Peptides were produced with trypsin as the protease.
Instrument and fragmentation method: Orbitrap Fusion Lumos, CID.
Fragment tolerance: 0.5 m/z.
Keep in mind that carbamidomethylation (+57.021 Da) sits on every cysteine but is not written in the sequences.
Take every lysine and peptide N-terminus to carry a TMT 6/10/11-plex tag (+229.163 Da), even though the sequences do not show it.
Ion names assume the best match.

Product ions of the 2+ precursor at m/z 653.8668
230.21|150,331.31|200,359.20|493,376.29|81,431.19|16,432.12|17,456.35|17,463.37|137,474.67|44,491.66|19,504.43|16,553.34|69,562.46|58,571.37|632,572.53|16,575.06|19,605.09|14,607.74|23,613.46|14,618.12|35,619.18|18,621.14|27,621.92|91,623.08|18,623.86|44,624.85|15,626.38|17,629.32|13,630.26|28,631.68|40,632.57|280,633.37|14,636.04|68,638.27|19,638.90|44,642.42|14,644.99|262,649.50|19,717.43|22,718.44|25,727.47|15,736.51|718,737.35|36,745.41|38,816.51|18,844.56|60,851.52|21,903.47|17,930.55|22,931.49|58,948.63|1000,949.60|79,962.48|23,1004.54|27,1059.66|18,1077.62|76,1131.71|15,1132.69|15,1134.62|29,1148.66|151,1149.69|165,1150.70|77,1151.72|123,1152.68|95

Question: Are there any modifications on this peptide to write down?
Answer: The answer is no.

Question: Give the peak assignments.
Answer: a1 331.31, b1 359.20, y1 376.29, y2 463.37, b3-H2O 553.34, y3 562.46, b3 571.37, b3 isotope 572.53, parent-H2O²⁺ 644.99, a5 717.43, y5-H2O 718.44, y5 736.51, y5 isotope 737.35, b5 745.41, b6 844.56, y6 851.52, y7-H2O 930.55, b7 931.49, y7 948.63, y7 isotope 949.60

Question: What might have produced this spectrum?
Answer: EPDSSVSK - firm, 99%

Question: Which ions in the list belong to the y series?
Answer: y1, y2, y3, y5, y6 and y7.

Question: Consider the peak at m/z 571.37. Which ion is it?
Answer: That's b3 at m/z 571.37, in other words the first 3 residues (EPD), charge 1+.